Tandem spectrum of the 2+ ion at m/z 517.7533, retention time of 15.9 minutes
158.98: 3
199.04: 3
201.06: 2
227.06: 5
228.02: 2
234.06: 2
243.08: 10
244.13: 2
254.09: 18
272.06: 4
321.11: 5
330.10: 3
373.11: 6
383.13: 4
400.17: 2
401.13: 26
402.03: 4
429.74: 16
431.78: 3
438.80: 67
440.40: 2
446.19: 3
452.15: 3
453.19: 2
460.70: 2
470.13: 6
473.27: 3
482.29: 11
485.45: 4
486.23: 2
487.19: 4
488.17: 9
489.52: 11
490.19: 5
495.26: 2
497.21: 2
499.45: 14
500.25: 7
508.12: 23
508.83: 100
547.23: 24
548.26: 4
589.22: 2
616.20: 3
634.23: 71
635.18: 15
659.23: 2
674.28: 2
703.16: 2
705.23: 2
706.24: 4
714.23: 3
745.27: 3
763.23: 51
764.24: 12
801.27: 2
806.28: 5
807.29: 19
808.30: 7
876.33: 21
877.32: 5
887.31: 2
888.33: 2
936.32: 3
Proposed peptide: ASLESPESSK
Reliability: 99%
Formula: C42H71N11O19
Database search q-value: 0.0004
Observed mass: 1033.492 Da
Order taken from the database: P6-E7
Identified fragments:
158.98,b2
234.06,y2
254.09,b3-H2O
272.06,b3
321.11,y3
383.13,b4-H2O
401.13,b4
402.03,b4+i
429.74,y8-H2O(2+)
438.80,y8(2+)
470.13,b5-H2O
482.29,y9(2+)
488.17,b5
508.83,p-H2O(2+)
547.23,y5
548.26,y5+i
616.20,y6-H2O
634.23,y6
635.18,y6+i
714.23,b7
745.27,y7-H2O
763.23,y7
764.24,y7+i
801.27,b8
876.33,y8
877.32,y8+i
888.33,b9

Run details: Conditions of this sample: run type: standard; material: synthetic tryptic peptide pool. The fragmentation method was CID, and the measurements were made on Orbitrap Fusion ETD. Fragment tolerance: 0.5 m/z. No biological sample was used; the peptides were synthesised.